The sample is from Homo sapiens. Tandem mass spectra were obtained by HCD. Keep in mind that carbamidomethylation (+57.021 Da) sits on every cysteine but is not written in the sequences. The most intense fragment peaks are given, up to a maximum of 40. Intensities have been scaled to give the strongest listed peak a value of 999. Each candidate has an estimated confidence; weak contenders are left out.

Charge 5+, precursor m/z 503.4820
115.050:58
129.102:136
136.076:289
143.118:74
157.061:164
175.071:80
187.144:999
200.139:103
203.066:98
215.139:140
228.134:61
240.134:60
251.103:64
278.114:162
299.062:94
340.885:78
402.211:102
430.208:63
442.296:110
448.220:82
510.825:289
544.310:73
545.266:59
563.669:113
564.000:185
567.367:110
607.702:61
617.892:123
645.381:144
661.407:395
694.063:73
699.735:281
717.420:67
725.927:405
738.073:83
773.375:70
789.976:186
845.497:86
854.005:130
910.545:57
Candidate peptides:
1. TLSDYNIQKESTLHLVLRLRGG, 99%
Modifications: none
Formula: C110H185N33O34
Calculated mass: 2512.3762 Da
Intensity explained: 75%
Backbone bonds with an ion: 13 of 21
Residues the ladder does not order: T1-L2, L15-G22
Labelled peaks:
115.050 y2-H2O
136.076 immonium Y
175.071 int(SD-CO)
187.144 a2
200.139 int(NI-CO)
203.066 int(SD)
215.139 b2
228.134 int(NI)
278.114 int(YN)
340.885 y9³⁺
442.296 y8²⁺
510.825 y9²⁺
567.367 y10²⁺
617.892 y11²⁺
645.381 y17³⁺
661.407 y12²⁺
699.735 y18³⁺
717.420 y13-NH3²⁺
725.927 y13²⁺
738.073 y19³⁺
789.976 y14²⁺
845.497 y15-NH3²⁺
854.005 y15²⁺
910.545 y16²⁺